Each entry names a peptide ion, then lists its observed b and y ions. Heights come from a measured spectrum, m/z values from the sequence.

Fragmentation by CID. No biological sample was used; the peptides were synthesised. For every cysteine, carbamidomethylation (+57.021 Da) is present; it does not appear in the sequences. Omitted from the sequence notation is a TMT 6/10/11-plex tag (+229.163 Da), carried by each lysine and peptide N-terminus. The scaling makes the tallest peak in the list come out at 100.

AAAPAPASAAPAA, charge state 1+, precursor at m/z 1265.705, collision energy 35
372.244 5 b2
443.282 5 b3
540.334 16 b4
611.371 8 b5
655.341 2 y8
708.424 14 b6
726.378 7 y9
779.461 3 b7
823.431 3 y10
866.493 47 b8
894.468 16 y11
937.530 100 b9
965.505 12 y12
1008.568 35 b10
1105.620 34 b11
1176.657 53 b12

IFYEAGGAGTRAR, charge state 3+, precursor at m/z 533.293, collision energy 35
175.119 4 y1
246.156 3 y2
280.667 1 y5²⁺
316.185 2 y6²⁺
343.254 8 b1
344.696 4 y7²⁺
373.207 5 y8²⁺
408.725 100 y9²⁺
473.247 3 y10²⁺
490.323 12 b2
503.305 2 y4
554.778 4 y11²⁺
560.326 4 y5
628.313 20 y12²⁺
631.363 1 y6
653.386 16 b3
676.862 8 b11²⁺
688.385 2 y7
712.380 15 b12²⁺
745.406 3 y8
782.429 43 b4
816.443 2 y9
853.466 5 b5
910.487 3 b6
967.509 3 b7

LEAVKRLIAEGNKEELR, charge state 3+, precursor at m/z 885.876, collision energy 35
288.203 16 y2
343.254 4 b1
417.246 5 y3
472.297 9 b2
500.334 1 b5²⁺
537.809 13 y7²⁺
543.334 5 b3
546.288 3 y4
578.384 9 b6²⁺
634.926 6 b7²⁺
642.402 3 b4
691.468 13 b8²⁺
726.987 6 b9²⁺
750.933 4 y11²⁺
791.508 36 b10²⁺
820.019 4 b11²⁺
828.983 44 y12²⁺
877.040 6 b12²⁺
903.546 3 y5
999.660 8 b5
1007.612 8 y13²⁺
1017.589 3 y6
1055.669 12 b13²⁺
1057.146 5 y14²⁺
1074.610 29 y7
1092.665 31 y15²⁺
1120.191 53 b14²⁺
1155.761 5 b6
1157.186 23 y16²⁺
1184.712 100 b15²⁺
1203.653 5 y8
1241.254 47 b16²⁺
1274.690 6 y9
1381.930 3 b8
1387.774 4 y10
1452.967 3 b9
1500.858 4 y11
1582.009 6 b10

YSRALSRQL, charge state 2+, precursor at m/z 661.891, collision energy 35
393.234 5 b1
410.748 3 b5²⁺
416.262 2 y3
454.264 2 b6²⁺
465.778 1 y8²⁺
480.266 2 b2
503.294 13 y4
532.314 51 b7²⁺
596.343 100 b8²⁺
616.378 4 y5
636.367 8 b3
687.415 12 y6
707.404 2 b4
820.488 3 b5
843.516 1 y7
907.520 3 b6
930.548 2 y8
1063.621 1 b7

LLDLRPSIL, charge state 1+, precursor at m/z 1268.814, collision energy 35
429.271 2 y4
456.338 2 b2
571.365 11 b3
585.372 7 y5
684.449 4 b4
698.456 100 y6
813.483 3 y7
840.550 14 b5
1024.635 2 b7
1137.719 11 b8

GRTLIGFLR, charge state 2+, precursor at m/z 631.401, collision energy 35
287.192 8 b1
288.203 8 y2
329.216 8 b4²⁺
359.734 5 y6²⁺
385.758 8 b5²⁺
414.269 8 b6²⁺
435.271 8 y3
443.293 19 b2
487.803 38 b7²⁺
488.309 32 y8²⁺
492.293 11 y4
544.340 78 b3
605.377 16 y5
657.424 5 b4
718.461 19 y6
770.509 11 b5
819.509 46 y7
827.530 11 b6
974.598 27 b7
975.610 14 y8
1087.682 100 b8

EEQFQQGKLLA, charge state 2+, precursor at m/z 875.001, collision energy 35
359.213 8 b1
488.255 13 b2
616.314 13 b3
631.377 4 y9²⁺
673.481 3 y4
717.393 76 b8²⁺
730.502 15 y5
763.382 10 b4
773.935 100 b9²⁺
830.477 80 b10²⁺
858.561 13 y6
891.441 11 b5
986.620 9 y7
1019.500 12 b6
1076.521 4 b7
1133.688 11 y8
1261.747 10 y9
1390.789 9 y10

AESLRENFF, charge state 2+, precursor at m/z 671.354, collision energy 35
301.207 18 b1
313.155 9 y2
393.737 36 b5²⁺
430.250 48 b2
458.258 33 b6²⁺
515.280 76 b7²⁺
517.282 27 b3
588.814 100 b8²⁺
630.366 42 b4
712.341 9 y5
786.467 6 b5
825.425 9 y6
912.457 64 y7
1029.553 6 b7
1041.500 36 y8

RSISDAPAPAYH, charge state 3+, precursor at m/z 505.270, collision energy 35
156.077 9 y1
319.140 5 y2
328.164 3 y6²⁺
337.213 1 b4²⁺
363.682 3 y7²⁺
386.271 3 b1
390.177 3 y3
394.727 36 b5²⁺
421.196 2 y8²⁺
430.245 9 b6²⁺
464.712 3 y9²⁺
473.303 7 b2
478.772 10 b7²⁺
487.230 26 y4
514.290 13 b8²⁺
558.267 4 y5
562.817 8 b9²⁺
564.770 3 y11²⁺
586.387 1 b3
598.335 41 b10²⁺
655.320 5 y6
679.867 100 b11²⁺
726.357 9 y7
788.446 4 b5
859.484 2 b6
1027.573 2 b8
1195.663 1 b10

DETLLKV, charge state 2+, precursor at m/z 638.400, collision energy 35
345.197 15 b1
474.240 20 b2
475.344 23 y2
575.287 10 b3
579.860 100 b6²⁺
588.428 69 y3
688.371 14 b4
701.512 9 y4
801.456 16 b5
802.560 27 y5
931.603 15 y6